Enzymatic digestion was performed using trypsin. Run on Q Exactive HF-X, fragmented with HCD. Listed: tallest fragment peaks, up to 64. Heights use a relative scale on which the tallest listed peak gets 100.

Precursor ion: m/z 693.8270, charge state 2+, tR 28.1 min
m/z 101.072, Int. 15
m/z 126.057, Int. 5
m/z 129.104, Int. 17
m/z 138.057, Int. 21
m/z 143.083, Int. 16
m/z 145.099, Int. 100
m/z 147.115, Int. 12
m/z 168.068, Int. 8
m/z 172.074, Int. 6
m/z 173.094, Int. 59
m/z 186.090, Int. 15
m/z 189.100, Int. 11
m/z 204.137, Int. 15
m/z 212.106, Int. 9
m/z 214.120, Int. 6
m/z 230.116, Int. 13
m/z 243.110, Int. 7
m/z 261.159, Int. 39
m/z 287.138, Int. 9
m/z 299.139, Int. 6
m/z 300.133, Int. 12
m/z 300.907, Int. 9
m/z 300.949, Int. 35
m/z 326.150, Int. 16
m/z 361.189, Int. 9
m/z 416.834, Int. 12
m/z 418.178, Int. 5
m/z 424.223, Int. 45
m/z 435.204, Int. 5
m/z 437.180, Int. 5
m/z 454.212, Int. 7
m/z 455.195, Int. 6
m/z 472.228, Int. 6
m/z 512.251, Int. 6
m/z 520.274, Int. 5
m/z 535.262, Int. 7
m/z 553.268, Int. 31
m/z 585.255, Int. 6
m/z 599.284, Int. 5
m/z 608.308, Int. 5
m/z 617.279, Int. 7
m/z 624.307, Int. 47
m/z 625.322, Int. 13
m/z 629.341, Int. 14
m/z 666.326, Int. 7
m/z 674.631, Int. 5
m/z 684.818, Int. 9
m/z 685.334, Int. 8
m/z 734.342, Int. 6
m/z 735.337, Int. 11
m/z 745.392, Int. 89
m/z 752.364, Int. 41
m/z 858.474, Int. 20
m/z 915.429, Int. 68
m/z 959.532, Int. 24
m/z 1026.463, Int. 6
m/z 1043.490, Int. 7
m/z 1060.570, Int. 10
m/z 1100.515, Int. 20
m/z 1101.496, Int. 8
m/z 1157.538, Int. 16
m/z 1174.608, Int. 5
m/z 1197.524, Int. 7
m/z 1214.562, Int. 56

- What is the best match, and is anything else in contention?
  TAGGGQYQAEYGGK [very strong]

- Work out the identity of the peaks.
  145.099  a(2)
915.429  y(8)
173.094  b(2)
1214.562  y(12)
624.307  y(6)
424.223  y(4)
752.364  y(7)
261.159  y(3)
553.268  y(5)
1100.515  y(10)
129.104  y(1)-H2O
1157.538  y(11)
326.150  b(5)-H2O
186.090  int GQ
101.072  immonium Q
204.137  y(2)
230.116  b(3)
147.115  y(1)
300.133  int GGGQ
735.337  y(7)-NH3
212.106  b(3)-H2O
684.818  precursor-H2O++
287.138  b(4)
617.279  b(7)-H2O
454.212  b(6)-H2O
535.262  y(5)-H2O
1043.490  y(9)
1197.524  y(12)-NH3
243.110  int GGQ
1026.463  y(9)-NH3
172.074  int GGG
455.195  b(6)-NH3

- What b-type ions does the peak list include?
  b2, b3 and b4.

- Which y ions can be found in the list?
  y1, y2, y3, y4, y5, y6, y7, y8, y9, y10, y11 and y12.

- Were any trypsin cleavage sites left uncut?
  None.

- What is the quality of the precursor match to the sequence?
  The calculated m/z equals 693.8179; accordingly, the error equals +13.2 ppm.